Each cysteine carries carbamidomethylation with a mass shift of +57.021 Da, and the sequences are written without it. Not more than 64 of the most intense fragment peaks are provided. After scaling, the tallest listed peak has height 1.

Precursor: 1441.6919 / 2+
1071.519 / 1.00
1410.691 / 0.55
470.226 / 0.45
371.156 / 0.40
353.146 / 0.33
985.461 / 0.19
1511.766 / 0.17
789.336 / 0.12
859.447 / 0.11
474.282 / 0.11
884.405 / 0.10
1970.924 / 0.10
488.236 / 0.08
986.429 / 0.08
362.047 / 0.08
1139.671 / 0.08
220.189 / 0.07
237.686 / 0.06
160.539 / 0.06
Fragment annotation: 474.28 y3 +WLR, 859.45 y7, 1071.52 y9 +PD, 1410.69 y12 +PEI, 1511.77 y13 +T, 985.46 y18^2, 488.24 b5, 371.16 b4-18, 470.23 b5-18
Peptide call: [Acetyl]-ASSTVPVSAAGSANETPEIPDNVGDWLR
Estimated confidence: 0.90
Chemical formula: C123H192N34O46
Calculated monoisotopic mass: 2881.3730 Da
Precursor mass error: -1.3 ppm
Source protein: Mitochondrial import receptor subunit TOM6 homolog (TOMM6, Q96B49)

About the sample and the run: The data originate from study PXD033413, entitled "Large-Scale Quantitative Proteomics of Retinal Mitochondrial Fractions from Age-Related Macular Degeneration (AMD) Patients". The sample is from Homo sapiens. Sample details: material: retinal pigment epithelium, organelle-enriched fraction; clinical group: no AMD (Minnesota Grading System stage 1). Protease used: trypsin. Spectra from Orbitrap Fusion Lumos.